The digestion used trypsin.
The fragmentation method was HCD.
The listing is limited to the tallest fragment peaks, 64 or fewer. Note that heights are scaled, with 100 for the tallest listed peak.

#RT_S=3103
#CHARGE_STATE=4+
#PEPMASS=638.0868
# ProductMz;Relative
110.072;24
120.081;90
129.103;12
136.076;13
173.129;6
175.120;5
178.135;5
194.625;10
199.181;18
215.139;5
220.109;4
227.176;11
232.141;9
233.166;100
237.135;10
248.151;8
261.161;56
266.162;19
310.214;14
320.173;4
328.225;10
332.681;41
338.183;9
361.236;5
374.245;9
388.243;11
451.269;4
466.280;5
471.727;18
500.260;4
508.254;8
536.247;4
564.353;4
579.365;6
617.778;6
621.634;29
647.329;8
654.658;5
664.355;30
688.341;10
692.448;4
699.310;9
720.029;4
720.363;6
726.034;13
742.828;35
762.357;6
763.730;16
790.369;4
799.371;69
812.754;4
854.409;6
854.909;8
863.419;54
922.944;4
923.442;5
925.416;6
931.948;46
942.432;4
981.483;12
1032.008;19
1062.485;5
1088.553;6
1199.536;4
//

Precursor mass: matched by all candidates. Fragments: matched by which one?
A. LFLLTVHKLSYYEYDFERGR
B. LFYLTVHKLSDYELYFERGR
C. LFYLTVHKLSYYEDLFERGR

Selected: A, LFLLTVHKLSYYEYDFERGR. b and y ions that find a matching peak: 25 for A, 9 for B and 9 for C.

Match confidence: 99%
Peak labels:
233.166 a2+
120.081 F immonium
799.371 y12++
261.161 b2+
863.419 y13++
931.948 y14++
332.681 y5++
742.828 y11++
664.355 y5+
621.634 y14+++
110.072 H immonium
1032.008 y16++
266.162 int(HK)
471.727 y7++
199.181 int(LL-CO)
763.730 y18+++
310.214 int(LLT-H2O)
726.034 y17+++
136.076 Y immonium
981.483 y15++
227.176 int(LL)
388.243 y3+
688.341 y16+++
194.625 y3++
237.135 int(VH)
328.225 int(LLT)
338.183 int(TVH)
232.141 y2+
699.310 y10++
374.245 b3+
854.909 y13-NH3++
647.329 y5-NH3+
617.778 y9++
1088.553 y17++
925.416 y7-NH3+
762.357 y6-NH3+
854.409 y13-H2O++
923.442 y14-NH3++
466.280 int(TVHK)
215.139 int(LT)
654.658 y15+++
175.120 y1+
790.369 y12-H2O++
320.173 int(TVH-H2O)
500.260 y4-NH3+
451.269 int(LTVH)
536.247 y8++
922.944 y14-H2O++
812.754 y19+++